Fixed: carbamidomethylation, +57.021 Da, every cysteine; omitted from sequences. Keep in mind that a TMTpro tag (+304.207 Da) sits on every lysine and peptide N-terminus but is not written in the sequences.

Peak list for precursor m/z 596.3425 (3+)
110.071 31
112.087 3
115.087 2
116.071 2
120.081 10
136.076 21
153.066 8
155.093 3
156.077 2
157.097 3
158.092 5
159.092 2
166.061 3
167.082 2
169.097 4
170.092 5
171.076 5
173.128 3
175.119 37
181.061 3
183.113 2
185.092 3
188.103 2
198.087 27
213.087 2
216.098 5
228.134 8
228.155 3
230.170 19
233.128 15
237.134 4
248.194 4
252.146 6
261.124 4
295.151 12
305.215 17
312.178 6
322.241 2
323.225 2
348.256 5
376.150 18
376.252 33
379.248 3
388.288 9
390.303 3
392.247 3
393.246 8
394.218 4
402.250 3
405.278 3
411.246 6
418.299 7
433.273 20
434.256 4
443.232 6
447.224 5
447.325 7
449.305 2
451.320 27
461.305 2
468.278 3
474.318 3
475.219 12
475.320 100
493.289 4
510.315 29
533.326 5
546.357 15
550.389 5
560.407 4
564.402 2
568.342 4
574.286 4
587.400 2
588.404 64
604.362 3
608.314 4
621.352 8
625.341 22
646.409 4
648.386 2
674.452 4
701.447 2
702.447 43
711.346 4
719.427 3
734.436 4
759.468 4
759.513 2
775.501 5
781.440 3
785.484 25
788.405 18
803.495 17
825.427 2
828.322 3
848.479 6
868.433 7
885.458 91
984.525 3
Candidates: {"AVINTVPYDVVHR": "99%"}
Modified residues: only the fixed ones
Molecular formula: C75[13C]7H132N20[15N]2O22
Theoretical neutral mass: 1786.0062 Da
Error: -0.3 ppm
Share of listed intensity explained: 72%
Backbone bonds with an ion: 12 of 12
Taxon: Homo sapiens
Precursor neutral mass: 1786.006 Da
Fragment ions:
110.071 → H immonium
112.087 → R-NH3 immonium
136.076 → Y immonium
158.092 → y1-NH3
175.119 → y1
188.103 → NT-CO internal
198.087 → NT-H2O internal
216.098 → NT internal
228.134 → IN internal
233.128 → PY-CO internal
237.134 → VH internal
261.124 → PY internal
295.151 → y2-NH3
305.215 → whole tag
312.178 → y2
348.256 → a1
376.150 → PYD internal
376.252 → b1
394.218 → y3-NH3
411.246 → y3
443.232 → y7^2+
447.325 → a2
475.219 → VPYD internal
475.320 → b2
493.289 → y4-NH3
510.315 → y4
560.407 → a3
574.286 → PYDVV internal
588.404 → b3
608.314 → y5-NH3
625.341 → y5
674.452 → a4
702.447 → b4
711.346 → PYDVVH internal
775.501 → a5
785.484 → b5-H2O
788.405 → y6
803.495 → b5
868.433 → y7-NH3
885.458 → y7
984.525 → y8

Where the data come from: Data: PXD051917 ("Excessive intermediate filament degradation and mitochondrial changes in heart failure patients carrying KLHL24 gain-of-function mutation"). Sample from Homo sapiens. enzyme=trypsin. The spectra come from Orbitrap Exploris 480, and fragmentation was by HCD.